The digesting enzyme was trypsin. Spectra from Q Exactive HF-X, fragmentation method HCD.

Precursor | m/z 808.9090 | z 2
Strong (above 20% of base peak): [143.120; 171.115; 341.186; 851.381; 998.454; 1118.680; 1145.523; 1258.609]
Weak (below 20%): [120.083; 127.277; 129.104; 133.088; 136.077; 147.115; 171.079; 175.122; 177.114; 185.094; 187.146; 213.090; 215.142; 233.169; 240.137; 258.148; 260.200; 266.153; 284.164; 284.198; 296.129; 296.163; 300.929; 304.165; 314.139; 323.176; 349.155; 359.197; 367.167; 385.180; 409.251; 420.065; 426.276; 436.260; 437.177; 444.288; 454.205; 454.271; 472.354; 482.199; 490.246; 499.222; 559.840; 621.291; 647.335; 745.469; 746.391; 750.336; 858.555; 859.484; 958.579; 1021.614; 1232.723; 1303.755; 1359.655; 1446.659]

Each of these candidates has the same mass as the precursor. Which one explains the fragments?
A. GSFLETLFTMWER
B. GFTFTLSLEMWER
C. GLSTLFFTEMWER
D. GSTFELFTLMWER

Candidate C. Looking at matched b and y ions, we get 4 for A, 5 for B, 13 for C and 4 for D.

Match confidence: 0.90
Interpreted peaks: 1145.523 is y(8); 998.454 is y(7); 851.381 is y(6); 143.120 is a(2); 341.186 is b(4)-H2O; 1258.609 is y(9); 171.115 is b(2); 621.291 is y(4); 175.122 is y(1); 750.336 is y(5); 120.083 is immonium F; 454.271 is b(5)-H2O; 359.197 is b(4); 490.246 is y(3); 187.146 is int(TL-CO); 1359.655 is y(10); 215.142 is int(TL); 304.165 is y(2); 258.148 is b(3); 240.137 is b(3)-H2O